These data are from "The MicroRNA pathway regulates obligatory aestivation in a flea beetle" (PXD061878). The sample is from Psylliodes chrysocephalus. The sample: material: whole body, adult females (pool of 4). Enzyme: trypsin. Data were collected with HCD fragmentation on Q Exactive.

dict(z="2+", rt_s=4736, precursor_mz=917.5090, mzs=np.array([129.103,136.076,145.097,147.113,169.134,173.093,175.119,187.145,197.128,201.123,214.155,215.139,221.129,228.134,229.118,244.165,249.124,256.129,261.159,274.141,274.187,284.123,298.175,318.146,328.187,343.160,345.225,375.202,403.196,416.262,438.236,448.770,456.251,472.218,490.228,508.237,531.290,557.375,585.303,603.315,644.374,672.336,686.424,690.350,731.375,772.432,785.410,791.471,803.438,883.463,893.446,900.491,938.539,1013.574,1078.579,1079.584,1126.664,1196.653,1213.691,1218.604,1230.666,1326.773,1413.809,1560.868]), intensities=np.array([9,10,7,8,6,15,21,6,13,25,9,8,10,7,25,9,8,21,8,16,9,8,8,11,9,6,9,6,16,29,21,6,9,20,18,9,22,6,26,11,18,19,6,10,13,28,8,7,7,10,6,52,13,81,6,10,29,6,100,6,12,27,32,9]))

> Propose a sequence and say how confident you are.
* TATFSISILQQIDAAVR | 99%

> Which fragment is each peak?
- a2, 145.097
- b2, 173.093
- y1, 175.119
- int SI, 201.123
- int TF-CO, 221.129
- int ID, 229.118
- int TF, 249.124
- b3-H2O, 256.129
- b3, 274.141
- y2, 274.187
- y3, 345.225
- b4-H2O, 403.196
- y4, 416.262
- b5-H2O, 490.228
- b5, 508.237
- y5, 531.290
- b6-H2O, 603.315
- y6, 644.374
- b7-H2O, 690.350
- y7, 772.432
- b8-H2O, 803.438
- y8-NH3, 883.463
- y8, 900.491
- y9, 1013.574
- y10, 1126.664
- y11, 1213.691
- y12, 1326.773
- y13, 1413.809
- y14, 1560.868

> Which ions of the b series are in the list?
b2, b3 and b5.